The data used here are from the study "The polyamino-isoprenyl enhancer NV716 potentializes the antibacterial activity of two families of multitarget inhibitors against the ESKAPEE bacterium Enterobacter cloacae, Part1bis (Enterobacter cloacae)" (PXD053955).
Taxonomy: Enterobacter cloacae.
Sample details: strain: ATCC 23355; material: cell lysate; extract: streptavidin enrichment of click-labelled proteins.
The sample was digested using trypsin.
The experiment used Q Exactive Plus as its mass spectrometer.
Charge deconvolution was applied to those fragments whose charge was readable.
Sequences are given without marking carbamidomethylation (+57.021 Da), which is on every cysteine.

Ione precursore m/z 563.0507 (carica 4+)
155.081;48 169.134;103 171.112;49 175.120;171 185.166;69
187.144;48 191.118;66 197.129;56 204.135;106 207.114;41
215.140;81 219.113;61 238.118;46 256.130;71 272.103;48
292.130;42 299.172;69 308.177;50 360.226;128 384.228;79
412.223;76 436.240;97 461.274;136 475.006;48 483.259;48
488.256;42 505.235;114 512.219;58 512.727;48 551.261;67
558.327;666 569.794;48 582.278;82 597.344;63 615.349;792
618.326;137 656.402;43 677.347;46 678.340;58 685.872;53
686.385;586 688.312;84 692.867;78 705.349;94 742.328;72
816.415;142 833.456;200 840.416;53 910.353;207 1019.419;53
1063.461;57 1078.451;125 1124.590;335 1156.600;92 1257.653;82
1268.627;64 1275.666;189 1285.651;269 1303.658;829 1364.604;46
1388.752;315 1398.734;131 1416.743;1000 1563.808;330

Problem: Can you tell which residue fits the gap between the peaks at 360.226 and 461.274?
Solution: Difference 101.048, in line with threonine (T) (residue mass 101.048).

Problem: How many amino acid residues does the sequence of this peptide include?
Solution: 23 residues long.

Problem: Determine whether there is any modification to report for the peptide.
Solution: No, none to report.

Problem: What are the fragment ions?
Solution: internal-GP at 155.08, internal-PV-CO at 169.13, internal-GL at 171.11, internal-FA-CO at 191.12, internal-PV at 197.13, y2 at 204.14, internal-FA at 219.11, internal-GPT-H2O at 238.12, internal-GPT at 256.13, internal-GSF at 292.13, b4 at 299.17, y7^2+ at 308.18, y4 at 360.23, internal-PTGVG at 412.22, y5 at 461.27, internal-PVGSF at 488.26, b6 at 551.26, y6 at 558.33, b12-H2O^2+ at 569.79, y7 at 615.35, y8 at 686.39, b7 at 688.31, b8 at 816.42, y9 at 833.46, b12 at 1156.60, a13 at 1275.67, b13-H2O at 1285.65, b13 at 1303.66, a14 at 1388.75, b14-H2O at 1398.73, b14 at 1416.74, b15 at 1563.81

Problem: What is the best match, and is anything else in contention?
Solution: AGLGHDHKPVGSFLFAGPTGVGK (very strong)

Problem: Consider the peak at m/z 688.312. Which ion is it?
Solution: The peak at m/z 688.312 is assigned to b7, which represents the first 7 residues (AGLGHDH), charge 1+.

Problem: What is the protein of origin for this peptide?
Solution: ATP-dependent Clp protease ATP-binding subunit ClpA (DA103_12130, A0A2T4Y0E3), residues 481 to 503; it is shared, with other genes numbering 4.

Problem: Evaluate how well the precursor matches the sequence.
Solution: Using the theoretical m/z of 563.0511, one obtains an error of -0.7 ppm.

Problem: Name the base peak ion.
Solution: Identity of m/z 1416.743: b14 - the first 14 residues (AGLGHDHKPVGSFL), charge 1+.